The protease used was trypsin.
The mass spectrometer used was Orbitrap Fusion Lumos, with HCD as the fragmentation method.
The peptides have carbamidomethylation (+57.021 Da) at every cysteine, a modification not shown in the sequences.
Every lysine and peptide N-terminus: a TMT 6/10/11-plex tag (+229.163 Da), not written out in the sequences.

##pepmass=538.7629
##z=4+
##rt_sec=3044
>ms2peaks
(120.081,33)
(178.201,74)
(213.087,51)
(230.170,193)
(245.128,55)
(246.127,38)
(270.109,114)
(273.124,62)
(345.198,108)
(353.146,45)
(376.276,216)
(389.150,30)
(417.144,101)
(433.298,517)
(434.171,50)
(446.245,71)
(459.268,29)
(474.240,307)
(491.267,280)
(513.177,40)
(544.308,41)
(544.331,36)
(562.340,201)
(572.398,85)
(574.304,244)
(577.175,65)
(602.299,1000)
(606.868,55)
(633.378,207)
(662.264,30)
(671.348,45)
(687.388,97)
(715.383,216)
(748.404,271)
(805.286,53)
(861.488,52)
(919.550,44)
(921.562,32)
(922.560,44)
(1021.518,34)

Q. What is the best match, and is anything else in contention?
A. DEQIPDGM(ox)CIDAEGK [99%]

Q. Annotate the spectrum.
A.
m/z 376.276: y1
m/z 433.298: y2
m/z 562.340: y3
m/z 633.378: y4
m/z 748.404: y5
m/z 861.488: y6
m/z 1021.518: y7
m/z 345.198: b1
m/z 474.240: b2
m/z 602.299: b3
m/z 715.383: b4
m/z 544.331: y3-18
m/z 446.245: a2
m/z 574.304: a3
m/z 687.388: a4
m/z 213.087: internal-PD
m/z 270.109: internal-PDG
m/z 389.150: internal-CID
m/z 417.144: internal-PDGM(ox)
m/z 577.175: internal-PDGM(ox)C
m/z 230.170: intact tag